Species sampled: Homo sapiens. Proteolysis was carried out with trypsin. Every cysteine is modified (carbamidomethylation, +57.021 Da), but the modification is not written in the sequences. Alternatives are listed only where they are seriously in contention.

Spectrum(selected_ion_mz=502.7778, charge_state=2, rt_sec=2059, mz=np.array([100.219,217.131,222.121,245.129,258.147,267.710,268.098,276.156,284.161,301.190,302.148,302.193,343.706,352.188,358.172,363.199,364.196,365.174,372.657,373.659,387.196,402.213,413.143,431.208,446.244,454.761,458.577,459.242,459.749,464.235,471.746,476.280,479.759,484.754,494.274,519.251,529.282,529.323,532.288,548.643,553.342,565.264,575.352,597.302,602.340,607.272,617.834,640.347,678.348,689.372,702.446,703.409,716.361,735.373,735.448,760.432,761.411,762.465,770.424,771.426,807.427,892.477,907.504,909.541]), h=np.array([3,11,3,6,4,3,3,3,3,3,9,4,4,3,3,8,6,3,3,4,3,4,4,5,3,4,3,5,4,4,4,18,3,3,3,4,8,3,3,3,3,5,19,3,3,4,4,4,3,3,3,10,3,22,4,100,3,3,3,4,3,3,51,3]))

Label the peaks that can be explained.
| m/z | ion |
|---|---|
| 760.43 | y(7) |
| 907.50 | y(8) |
| 575.35 | y(5) |
| 476.28 | y(4) |
| 217.13 | a(2) |
| 703.41 | y(6) |
| 302.15 | b(3) |
| 363.20 | y(3) |
| 529.28 | b(5) |
| 245.13 | b(2) |

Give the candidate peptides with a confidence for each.
PFGQVISTR
Assignment confidence: very strong

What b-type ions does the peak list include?
b2, b3 and b5.

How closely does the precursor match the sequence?
Since the calculated m/z is 502.7798, the error works out to -4.0 ppm.